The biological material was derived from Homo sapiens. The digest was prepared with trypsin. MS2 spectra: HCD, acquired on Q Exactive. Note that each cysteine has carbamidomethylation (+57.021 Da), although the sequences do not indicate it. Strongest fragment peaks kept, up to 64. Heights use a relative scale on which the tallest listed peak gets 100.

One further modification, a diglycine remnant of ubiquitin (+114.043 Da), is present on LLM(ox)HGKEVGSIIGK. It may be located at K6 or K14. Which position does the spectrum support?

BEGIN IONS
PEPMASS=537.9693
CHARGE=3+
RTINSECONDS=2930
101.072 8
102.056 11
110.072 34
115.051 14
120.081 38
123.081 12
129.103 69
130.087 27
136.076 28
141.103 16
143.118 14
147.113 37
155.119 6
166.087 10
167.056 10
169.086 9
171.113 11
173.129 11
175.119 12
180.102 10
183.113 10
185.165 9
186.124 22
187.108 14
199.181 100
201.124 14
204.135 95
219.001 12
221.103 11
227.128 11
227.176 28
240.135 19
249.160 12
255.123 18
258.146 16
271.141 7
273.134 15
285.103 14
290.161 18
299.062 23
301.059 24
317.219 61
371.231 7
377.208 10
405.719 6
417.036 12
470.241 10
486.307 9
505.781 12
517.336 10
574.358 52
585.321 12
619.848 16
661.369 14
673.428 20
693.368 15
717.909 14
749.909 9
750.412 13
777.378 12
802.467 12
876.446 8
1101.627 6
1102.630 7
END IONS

K6 bears the modification, and the peptide is LLM(ox)HGK(gg)EVGSIIGK. There is a fit between y2 at 204.135, y3 at 317.219 and y6 at 574.358 and K6, and none between y2 at 204.135, y3 at 317.219 and y6 at 574.358 and K14.

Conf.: 0.99
Ions assigned: 147.11 (y1), 204.14 (y2), 317.22 (y3), 517.34 (y5), 574.36 (y6), 673.43 (y7), 802.47 (y8), 1101.63 (y10), 619.85 (y11^2+), 693.37 (y12^2+), 749.91 (y13^2+), 227.18 (b2), 405.72 (b6^2+), 470.24 (b7^2+), 129.10 (y1-H2O), 130.09 (y1-NH3), 186.12 (y2-H2O), 187.11 (y2-NH3), 661.37 (y12-CH4SO^2+), 717.91 (y13-CH4SO^2+), 199.18 (a2), 143.12 (internal IG-CO), 171.11 (internal IG), 173.13 (internal SI-CO), 183.11 (internal SI-H2O), 201.12 (internal SI), 240.14 (internal GSI-H2O), 258.15 (internal GSI), 285.10 (internal M(ox)H), 371.23 (internal GSII), 102.06 (imm. E), 110.07 (imm. H), 750.41 (y13^2+ M+1), 1102.63 (y10 M+1)